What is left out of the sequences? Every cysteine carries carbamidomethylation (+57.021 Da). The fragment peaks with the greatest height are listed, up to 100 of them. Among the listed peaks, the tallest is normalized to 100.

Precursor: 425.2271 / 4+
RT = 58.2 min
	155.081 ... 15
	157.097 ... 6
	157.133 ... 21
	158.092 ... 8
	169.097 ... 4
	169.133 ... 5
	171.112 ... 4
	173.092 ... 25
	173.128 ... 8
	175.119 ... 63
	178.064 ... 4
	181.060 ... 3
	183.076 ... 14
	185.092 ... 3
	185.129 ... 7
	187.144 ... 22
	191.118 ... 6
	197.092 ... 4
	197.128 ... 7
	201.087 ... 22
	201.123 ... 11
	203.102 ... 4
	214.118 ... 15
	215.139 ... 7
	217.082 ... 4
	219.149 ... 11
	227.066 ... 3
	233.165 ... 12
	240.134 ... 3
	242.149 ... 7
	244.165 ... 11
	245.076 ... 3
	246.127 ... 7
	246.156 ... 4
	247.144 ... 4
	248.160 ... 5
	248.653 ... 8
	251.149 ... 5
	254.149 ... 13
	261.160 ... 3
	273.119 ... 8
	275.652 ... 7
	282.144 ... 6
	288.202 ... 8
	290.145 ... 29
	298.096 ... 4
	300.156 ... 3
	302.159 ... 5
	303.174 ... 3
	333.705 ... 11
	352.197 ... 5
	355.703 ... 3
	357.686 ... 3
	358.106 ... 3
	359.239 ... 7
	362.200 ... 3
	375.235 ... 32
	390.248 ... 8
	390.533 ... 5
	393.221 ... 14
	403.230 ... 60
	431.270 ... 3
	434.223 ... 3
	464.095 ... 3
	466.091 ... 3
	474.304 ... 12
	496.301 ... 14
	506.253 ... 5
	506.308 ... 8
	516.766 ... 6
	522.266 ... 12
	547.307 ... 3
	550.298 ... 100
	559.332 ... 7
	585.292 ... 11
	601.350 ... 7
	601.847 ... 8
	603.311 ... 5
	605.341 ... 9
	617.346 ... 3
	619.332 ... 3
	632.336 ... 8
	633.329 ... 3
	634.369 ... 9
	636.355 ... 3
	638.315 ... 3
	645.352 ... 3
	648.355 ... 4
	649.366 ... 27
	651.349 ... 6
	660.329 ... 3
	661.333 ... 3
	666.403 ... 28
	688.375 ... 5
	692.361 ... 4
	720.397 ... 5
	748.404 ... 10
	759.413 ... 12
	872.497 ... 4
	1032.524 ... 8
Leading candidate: ALDKAEALHQAFLDR (high)
Chemical formula: C75H120N22O23; Calculated monoisotopic mass: 1696.8897 Da; Mass error: -6.1 ppm; Bonds covered: 6 of 14; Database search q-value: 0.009; Observed mass: 1696.879 Da; Order not fixed by the main ion series: A1-L2, K4-A11
Fragment annotation: a2 (157.13) | y1-NH3 (158.09) | y1 (175.12) | b2 (185.13) | y2-NH3 (273.12) | y4++ (275.65) | b3-H2O (282.14) | y2 (290.15) | b3 (300.16) | y3 (403.23) | y4 (550.30)
Probable co-eluting peptide: TTLTLHCIAEQQKR (4+, m/z 425.48): b2 (203.10) | y3 (431.27) | y4 (559.33) | y5 (688.38) | y6 (759.41) | y7 (872.50) | y8 (1032.52)

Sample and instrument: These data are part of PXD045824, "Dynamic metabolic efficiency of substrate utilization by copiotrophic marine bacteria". Species listed for the study: Alteromonas macleodii and Ruegeria pomeroyi DSS-3. Experimental condition: strain: DSS-3; material: cells; medium: acetate. Digest: trypsin. Source instrument: Orbitrap Fusion.